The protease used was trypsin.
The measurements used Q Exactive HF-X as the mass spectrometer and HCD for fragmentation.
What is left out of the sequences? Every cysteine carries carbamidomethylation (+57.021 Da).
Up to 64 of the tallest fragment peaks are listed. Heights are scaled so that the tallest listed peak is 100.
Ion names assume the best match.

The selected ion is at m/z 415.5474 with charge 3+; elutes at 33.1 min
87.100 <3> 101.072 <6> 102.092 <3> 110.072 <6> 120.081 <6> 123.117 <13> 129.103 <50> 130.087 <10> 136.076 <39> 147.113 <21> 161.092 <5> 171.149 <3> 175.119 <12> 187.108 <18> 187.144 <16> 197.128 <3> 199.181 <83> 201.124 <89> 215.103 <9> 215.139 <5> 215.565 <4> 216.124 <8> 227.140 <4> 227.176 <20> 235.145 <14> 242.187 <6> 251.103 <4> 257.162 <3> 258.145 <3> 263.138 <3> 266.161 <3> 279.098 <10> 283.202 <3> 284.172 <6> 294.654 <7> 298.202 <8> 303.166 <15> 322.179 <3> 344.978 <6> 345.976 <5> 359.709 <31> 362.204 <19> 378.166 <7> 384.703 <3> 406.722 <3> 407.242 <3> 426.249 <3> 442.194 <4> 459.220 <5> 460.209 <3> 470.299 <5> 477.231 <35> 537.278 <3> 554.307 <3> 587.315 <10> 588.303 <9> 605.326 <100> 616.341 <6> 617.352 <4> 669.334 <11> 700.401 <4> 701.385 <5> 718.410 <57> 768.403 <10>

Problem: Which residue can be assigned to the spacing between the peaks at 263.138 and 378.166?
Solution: A difference of 115.028 is observed; it matches aspartate (D), residue mass 115.027.

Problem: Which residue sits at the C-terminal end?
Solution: K, lysine.

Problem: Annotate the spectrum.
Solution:
| m/z | ion |
|---|---|
| 147.113 | y1 |
| 284.172 | y2 |
| 426.249 | y4 |
| 554.307 | y5 |
| 669.334 | y6 |
| 768.403 | y7 |
| 384.703 | y7++ |
| 263.138 | b2 |
| 378.166 | b3 |
| 477.231 | b4 |
| 129.103 | y1-H2O |
| 130.087 | y1-NH3 |
| 266.161 | y2-H2O |
| 537.278 | y5-NH3 |
| 459.220 | b4-H2O |
| 235.145 | a2 |
| 101.072 | Imm-Q |
| 110.072 | Imm-H |
| 136.076 | Imm-Y |

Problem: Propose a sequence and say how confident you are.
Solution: VYDVVDQAAHK - near certain